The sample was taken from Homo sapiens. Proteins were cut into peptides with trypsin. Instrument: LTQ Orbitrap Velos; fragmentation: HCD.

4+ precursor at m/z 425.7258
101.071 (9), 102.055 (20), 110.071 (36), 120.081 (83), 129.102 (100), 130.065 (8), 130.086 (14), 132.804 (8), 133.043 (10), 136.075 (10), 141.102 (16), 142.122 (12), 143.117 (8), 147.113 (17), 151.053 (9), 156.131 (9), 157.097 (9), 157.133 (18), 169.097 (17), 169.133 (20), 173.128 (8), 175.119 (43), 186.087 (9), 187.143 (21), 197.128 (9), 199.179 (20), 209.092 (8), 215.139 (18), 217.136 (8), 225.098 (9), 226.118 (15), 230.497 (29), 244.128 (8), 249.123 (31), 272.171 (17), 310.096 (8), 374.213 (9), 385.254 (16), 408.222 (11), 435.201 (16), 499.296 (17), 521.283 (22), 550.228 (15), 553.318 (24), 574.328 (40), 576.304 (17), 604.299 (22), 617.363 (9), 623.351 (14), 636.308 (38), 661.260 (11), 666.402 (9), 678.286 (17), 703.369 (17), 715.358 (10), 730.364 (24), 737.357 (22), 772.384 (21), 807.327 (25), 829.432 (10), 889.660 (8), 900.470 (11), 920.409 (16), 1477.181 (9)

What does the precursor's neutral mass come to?
By the relation M = (m/z − 1.00728) × 4, M is 1698.874 Da.

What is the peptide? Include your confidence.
{"VGGRWFPAVC[Carbamidomethyl]AHSKK": "99%"}

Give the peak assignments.
110.071  immonium H
120.081  immonium F
129.102  a2
130.086  y1-NH3
133.043  immonium C(cam)
147.113  y1
157.097  b2
244.128  y6+++
499.296  y4
703.369  b6
730.364  y6
829.432  y7
900.470  y8

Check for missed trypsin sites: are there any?
The chain stayed uncut after R4 and K14, which makes 2.

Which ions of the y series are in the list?
y1, y4, y6, y7 and y8.